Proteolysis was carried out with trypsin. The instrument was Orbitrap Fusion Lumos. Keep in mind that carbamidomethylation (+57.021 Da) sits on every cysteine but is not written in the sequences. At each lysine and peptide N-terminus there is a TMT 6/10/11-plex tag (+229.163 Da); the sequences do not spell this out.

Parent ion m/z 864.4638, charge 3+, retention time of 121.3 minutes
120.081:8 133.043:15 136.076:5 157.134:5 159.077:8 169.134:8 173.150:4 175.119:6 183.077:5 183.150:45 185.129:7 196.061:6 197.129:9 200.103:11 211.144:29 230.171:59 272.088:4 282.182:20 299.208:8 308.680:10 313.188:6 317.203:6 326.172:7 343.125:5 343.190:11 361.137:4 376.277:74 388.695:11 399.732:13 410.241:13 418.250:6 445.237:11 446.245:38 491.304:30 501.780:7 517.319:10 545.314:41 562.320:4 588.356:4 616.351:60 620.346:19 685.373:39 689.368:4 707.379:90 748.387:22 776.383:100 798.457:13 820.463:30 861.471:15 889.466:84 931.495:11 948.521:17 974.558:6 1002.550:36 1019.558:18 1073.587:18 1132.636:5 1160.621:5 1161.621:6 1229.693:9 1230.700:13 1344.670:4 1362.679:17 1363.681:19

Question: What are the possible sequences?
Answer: SEVACLLASSDPLAQISEDK
Confidence: 99%

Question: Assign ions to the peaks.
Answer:
133.043,Imm-C(cam)
157.134,LA-CO internal
159.077,AS internal
183.150,PL-CO internal
185.129,LA internal
200.103,AQ internal
211.144,PL internal
230.171,cleaved tag
282.182,PLA internal
313.188,LAQ internal
317.203,b1+
326.172,DPL internal
361.137,ASSD internal
376.277,y1+
410.241,PLAQ internal
418.250,a2+
446.245,b2+
491.304,y2+
517.319,a3+
545.314,b3+
588.356,a4+
616.351,b4+
620.346,y3+
689.368,y4-H2O+
707.379,y4+
748.387,a5+
776.383,b5+
820.463,y5+
861.471,a6+
889.466,b6+
931.495,y6-NH3+
948.521,y6+
974.558,a7+
1002.550,b7+
1019.558,y7+
1073.587,b8+
1132.636,y8+
1160.621,b9+
1161.621,b9+ isotope
1229.693,y9+
1230.700,y9+ isotope
1344.670,b11-H2O+
1362.679,b11+
1363.681,b11+ isotope

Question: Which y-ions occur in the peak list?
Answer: y1, y2, y3, y4, y5, y6, y7, y8 and y9.